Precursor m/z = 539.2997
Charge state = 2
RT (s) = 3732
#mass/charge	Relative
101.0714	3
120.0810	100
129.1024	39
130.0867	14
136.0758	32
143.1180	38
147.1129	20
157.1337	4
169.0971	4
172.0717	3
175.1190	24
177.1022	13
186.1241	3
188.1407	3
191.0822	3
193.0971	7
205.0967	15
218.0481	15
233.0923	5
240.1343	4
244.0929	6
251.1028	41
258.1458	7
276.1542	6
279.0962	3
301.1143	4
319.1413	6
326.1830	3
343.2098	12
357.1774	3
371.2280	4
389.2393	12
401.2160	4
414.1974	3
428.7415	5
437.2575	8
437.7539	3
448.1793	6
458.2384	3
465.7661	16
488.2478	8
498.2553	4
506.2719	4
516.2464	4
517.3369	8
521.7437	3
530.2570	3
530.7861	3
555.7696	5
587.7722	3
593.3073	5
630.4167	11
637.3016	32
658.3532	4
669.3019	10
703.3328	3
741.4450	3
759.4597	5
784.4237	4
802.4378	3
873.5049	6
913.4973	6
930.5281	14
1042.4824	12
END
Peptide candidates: {"[+57.0215]-FLNEKLEK": 0.80, "[+57.0215]-FNLEKLEK": 0.10, "something else": 0.10}
The order of two neighbouring residues is in doubt.
Neutral mass: 1076.585 Da
Annotated peaks for the first candidate: 147.1129: y1+; 276.1542: y2+; 389.2393: y3+; 517.3369: y4+; 873.5049: y7+; 437.2575: y7++; 205.0967: b1+; 802.4378: b6+; 129.1024: y1-H2O+; 130.0867: y1-NH3+; 258.1458: y2-H2O+; 371.2280: y3-H2O+; 428.7415: y7-NH3++; 784.4237: b6-H2O+; 177.1022: a1+; 530.7861: precursor-NH3++; 357.1774: internal LNE; 120.0810: imm(F)

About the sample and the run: Material from Homo sapiens was analysed. Experimental condition: material: CD4+ T helper cells (TH0 culture); treatment: UV crosslinking; extract: oligo-dT RNA interactome capture eluate, RNase treated. Enzymatic digestion was performed using trypsin. Tandem mass spectra were obtained on Q Exactive HF by means of HCD fragmentation.